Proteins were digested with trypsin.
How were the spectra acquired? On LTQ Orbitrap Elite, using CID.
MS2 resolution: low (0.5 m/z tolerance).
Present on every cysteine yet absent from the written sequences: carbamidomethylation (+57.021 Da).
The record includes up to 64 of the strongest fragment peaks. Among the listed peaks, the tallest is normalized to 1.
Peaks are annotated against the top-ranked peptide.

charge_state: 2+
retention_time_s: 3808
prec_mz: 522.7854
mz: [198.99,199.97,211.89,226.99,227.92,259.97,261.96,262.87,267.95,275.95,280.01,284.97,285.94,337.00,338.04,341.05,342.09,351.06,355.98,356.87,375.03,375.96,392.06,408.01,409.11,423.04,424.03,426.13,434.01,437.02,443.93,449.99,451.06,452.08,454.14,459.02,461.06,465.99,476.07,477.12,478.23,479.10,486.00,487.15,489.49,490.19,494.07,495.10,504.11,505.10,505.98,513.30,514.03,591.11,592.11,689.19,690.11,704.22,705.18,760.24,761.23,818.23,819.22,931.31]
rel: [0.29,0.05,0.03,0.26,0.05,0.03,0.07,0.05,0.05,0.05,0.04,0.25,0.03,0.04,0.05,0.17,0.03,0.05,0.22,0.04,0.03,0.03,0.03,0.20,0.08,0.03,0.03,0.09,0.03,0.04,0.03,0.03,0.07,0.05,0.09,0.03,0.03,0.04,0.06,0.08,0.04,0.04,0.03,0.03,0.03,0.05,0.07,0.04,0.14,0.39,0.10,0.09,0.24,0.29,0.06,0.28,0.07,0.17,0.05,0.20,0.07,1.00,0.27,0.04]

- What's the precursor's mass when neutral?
  1043.556 Da, calculated as (m/z − 1.00728) × 2.

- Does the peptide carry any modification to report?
  The answer is no.

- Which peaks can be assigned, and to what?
  275.95 y2 +EK
476.07 y4 +AE
591.11 y5 +D
704.22 y6 +I
818.23 y7 +N
931.31 y8 +L
226.99 b2 +LL
341.05 b3 +N
454.14 b4 +I
198.99 a2
426.13 a4
592.11 y5 M+1
705.18 y6 M+1
819.22 y7 M+1

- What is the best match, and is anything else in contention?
  LLNIDAEEK (near certain, 99%)

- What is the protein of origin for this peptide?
  L-lysine 2,3-aminomutase (epmB, P39280), residues 32 to 40.